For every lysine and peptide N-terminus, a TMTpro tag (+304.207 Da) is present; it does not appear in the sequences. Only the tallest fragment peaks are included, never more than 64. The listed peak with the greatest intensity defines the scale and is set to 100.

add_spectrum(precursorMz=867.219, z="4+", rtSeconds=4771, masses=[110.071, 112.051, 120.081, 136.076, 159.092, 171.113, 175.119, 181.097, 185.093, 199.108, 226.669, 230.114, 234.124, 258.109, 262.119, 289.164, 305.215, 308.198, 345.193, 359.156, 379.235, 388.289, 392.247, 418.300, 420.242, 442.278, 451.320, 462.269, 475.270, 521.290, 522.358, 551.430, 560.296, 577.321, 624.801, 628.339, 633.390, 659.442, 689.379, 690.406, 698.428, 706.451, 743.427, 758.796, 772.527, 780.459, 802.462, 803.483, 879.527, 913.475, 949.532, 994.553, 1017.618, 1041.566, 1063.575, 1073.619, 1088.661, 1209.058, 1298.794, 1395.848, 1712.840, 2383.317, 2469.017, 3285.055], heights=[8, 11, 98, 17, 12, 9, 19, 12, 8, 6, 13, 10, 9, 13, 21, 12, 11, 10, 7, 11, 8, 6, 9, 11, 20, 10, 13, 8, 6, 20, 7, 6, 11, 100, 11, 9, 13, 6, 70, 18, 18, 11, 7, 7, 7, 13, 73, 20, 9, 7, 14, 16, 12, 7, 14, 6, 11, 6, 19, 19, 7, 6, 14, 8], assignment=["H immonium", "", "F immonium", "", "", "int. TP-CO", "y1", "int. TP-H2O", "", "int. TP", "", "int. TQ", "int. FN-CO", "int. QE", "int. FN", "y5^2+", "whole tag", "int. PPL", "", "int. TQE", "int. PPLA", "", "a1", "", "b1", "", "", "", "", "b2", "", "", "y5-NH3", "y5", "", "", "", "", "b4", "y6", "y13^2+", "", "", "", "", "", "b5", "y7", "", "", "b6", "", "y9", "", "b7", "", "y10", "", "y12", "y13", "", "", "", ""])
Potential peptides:
1. DTPALFNFTTQELSSNPPLATILIPPHAR (0.99)
Explained intensity: 70%; Backbone bonds with an ion: 14 of 28; Protein match: Glycogen synthase kinase-3 beta (GSK3B, P49841); Position in protein: 355-383; Precursor neutral mass: 3464.847 Da; Residues the ladder does not order: P3-A4, F8-N16, P18-L19, T21-I22, P25-A28

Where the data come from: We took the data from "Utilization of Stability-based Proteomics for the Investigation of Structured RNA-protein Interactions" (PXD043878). The biological source of the sample is Homo sapiens. Experimental condition: strain: LNCaP; material: nuclear lysate. Digestion protease: trypsin. Fragment spectra were generated by HCD and measured on Orbitrap Exploris 480.